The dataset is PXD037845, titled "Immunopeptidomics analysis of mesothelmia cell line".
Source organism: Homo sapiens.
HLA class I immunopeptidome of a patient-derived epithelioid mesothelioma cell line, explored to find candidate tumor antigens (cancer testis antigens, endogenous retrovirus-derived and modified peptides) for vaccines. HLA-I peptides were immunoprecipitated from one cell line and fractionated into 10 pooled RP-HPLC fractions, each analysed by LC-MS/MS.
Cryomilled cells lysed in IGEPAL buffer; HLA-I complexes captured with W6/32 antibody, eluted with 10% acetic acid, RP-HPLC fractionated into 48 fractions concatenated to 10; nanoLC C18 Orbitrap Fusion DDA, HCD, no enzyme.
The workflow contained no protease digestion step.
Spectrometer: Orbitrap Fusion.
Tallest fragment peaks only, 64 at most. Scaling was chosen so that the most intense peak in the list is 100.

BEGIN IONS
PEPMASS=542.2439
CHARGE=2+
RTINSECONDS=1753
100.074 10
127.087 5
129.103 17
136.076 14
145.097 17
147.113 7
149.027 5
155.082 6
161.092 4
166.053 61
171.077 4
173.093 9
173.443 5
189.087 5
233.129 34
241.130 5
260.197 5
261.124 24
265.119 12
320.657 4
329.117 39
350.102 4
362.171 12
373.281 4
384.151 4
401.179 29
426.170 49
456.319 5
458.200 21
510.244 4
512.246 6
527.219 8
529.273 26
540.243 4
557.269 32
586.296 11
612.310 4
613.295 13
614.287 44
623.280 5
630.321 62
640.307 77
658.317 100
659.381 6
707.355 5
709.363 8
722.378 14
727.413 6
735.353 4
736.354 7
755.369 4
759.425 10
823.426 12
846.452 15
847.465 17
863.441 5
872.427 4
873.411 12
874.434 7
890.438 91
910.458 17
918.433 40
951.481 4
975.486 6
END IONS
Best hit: REDGVTPYM[Oxidation]
Probability correct: 0.99
Modified residues: oxidation on M9
Formula: C45H70N12O17S
Precursor error: +2.8 ppm
Share of listed intensity explained: 68%
Taxon: Homo sapiens
Order not fixed by the main ion series: R1-D3
Peak assignments:
- Imm-Y, 136.076
- y1, 166.053
- internal PY-CO, 233.129
- internal PY, 261.124
- y2-CH4SO, 265.119
- b6-H2O++, 320.657
- y2, 329.117
- y3-CH4SO, 362.171
- b3-NH3, 384.151
- b3, 401.179
- y3, 426.170
- b4, 458.200
- precursor-CH4SO++, 510.244
- y4, 527.219
- a5, 529.273
- b5-NH3, 540.243
- b5, 557.269
- a6, 630.321
- b6-H2O, 640.307
- b6, 658.317
- b7, 755.369
- a8, 890.438
- b8, 918.433